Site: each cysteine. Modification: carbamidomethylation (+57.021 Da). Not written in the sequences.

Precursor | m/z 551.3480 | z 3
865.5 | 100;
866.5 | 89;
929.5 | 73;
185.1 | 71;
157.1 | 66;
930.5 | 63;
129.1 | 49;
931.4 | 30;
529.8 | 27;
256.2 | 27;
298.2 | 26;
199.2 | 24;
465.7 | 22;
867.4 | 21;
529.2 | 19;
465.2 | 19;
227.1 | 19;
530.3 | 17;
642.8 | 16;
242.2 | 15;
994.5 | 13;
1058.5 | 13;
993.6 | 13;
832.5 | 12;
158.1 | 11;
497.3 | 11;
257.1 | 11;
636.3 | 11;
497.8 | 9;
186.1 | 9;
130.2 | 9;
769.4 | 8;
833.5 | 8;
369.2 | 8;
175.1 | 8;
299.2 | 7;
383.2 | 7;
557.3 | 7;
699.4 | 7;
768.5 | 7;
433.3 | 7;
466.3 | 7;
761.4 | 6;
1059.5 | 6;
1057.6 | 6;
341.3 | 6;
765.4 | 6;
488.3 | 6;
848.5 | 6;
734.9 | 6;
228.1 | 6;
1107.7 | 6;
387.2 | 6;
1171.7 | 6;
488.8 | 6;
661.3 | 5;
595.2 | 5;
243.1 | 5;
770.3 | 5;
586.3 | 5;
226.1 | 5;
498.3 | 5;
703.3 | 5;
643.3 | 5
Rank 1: ALAILIKPAGM[Oxidation]GLLVR
Confidence in the match: 0.99
Mods: oxidation on M11
Calculated monoisotopic mass: 1651.0219 Da
Mass error: +0.2 ppm
Explained intensity: 32%
Source protein: Ribonuclease, Rne/Rng family (Tery_0483, Q118Y5)
Residues: 145-160
Taxon: Trichodesmium erythraeum
Neutral mass: 1651.022 Da
Stretches of unproven order: A1-L2, G10-M11, G12-L13, L14-V15
Fragment matches:
  929.5 y9
  185.1 b2
  157.1 a2 or y1-H2O
  529.8 y10 2+
  256.2 b3
  465.2 y9 2+
  642.8 y12 2+
  832.5 y8
  833.5 y8 isotope
  175.1 y1
  557.3 y5
  761.4 y7
  1057.6 y10
  341.3 a4
  387.2 y3

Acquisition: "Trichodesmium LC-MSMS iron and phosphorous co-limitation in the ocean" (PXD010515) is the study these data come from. Sample from Trichodesmium erythraeum IMS101. The protease here was trypsin. These spectra were measured on Orbitrap Fusion. Fragments were measured at unit resolution, so match them within 0.5 m/z.